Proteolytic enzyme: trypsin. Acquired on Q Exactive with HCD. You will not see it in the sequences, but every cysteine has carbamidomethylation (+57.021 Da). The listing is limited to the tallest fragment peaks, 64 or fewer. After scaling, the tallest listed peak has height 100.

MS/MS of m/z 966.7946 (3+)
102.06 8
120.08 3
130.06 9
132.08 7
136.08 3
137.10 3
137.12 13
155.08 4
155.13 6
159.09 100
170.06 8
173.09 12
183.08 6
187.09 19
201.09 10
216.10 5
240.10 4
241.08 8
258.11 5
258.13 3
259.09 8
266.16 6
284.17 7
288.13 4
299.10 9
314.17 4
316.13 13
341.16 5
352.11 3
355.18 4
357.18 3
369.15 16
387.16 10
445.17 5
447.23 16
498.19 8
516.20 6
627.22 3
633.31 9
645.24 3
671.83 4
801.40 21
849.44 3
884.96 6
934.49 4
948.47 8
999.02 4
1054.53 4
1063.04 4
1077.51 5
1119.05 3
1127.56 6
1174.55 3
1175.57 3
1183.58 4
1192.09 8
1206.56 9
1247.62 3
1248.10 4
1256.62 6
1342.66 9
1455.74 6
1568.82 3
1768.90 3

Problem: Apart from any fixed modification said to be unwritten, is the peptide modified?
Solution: The answer is yes: a heavy SILAC label on K14 and a heavy SILAC label on K23.

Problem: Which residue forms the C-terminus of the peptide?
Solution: K (lysine).

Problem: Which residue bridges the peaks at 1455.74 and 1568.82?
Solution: Measured gap 113.08 versus residue mass 113.08: a match to leucine or isoleucine (L/I).

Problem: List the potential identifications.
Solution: EAWEEEQEVAELLK(+8)EEFPAWYEK(+8) [almost certain]

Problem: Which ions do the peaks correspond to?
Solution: 102.06 (a(1)) | 120.08 (imm(F)) | 136.08 (imm(Y)) | 137.12 (y(1)-H2O) | 155.13 (y(1)) | 159.09 (imm(W)) | 173.09 (a(2)) | 183.08 (b(2)-H2O) | 201.09 (b(2)) | 240.10 (internal EQ-H2O) | 241.08 (internal EE-H2O) | 258.11 (internal EQ) | 259.09 (internal EE) | 266.16 (y(2)-H2O) | 284.17 (y(2)) | 288.13 (internal WE-CO) | 314.17 (internal AEL) | 316.13 (internal WE) | 355.18 (internal PAW) | 357.18 (internal QEV) | 369.15 (b(3)-H2O) | 387.16 (b(3)) | 445.17 (internal WEE) | 447.23 (y(3)) | 498.19 (b(4)-H2O) | 516.20 (b(4)) | 633.31 (y(4)) | 671.83 (y(10)²⁺) | 801.40 (y(6)) | 849.44 (y(13)²⁺) | 884.96 (y(14)²⁺) | 934.49 (y(15)²⁺) | 948.47 (y(7)) | 999.02 (y(16)²⁺) | 1054.53 (y(17)-NH3²⁺) | 1063.04 (y(17)²⁺) | 1077.51 (y(8)) | 1119.05 (y(18)-NH3²⁺) | 1127.56 (y(18)²⁺) | 1183.58 (y(19)-NH3²⁺) | 1192.09 (y(19)²⁺) | 1206.56 (y(9)) | 1248.10 (y(20)-NH3²⁺) | 1256.62 (y(20)²⁺) | 1342.66 (y(10)) | 1455.74 (y(11)) | 1568.82 (y(12)) | 1768.90 (y(14))

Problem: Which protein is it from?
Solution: Tyrosine-protein kinase BAZ1B (BAZ1B, Q9UIG0), residues 64 to 86.

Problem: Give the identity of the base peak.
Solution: m/z 159.09 is imm(W): the immonium ion of tryptophan.

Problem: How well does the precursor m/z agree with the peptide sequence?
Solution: The error is +0.1 ppm relative to the theoretical m/z of 966.7945.

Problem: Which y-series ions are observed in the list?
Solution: y1, y2, y3, y4, y6, y7, y8, y9, y10, y11, y12, y13, y14, y15, y16, y17, y18, y19 and y20.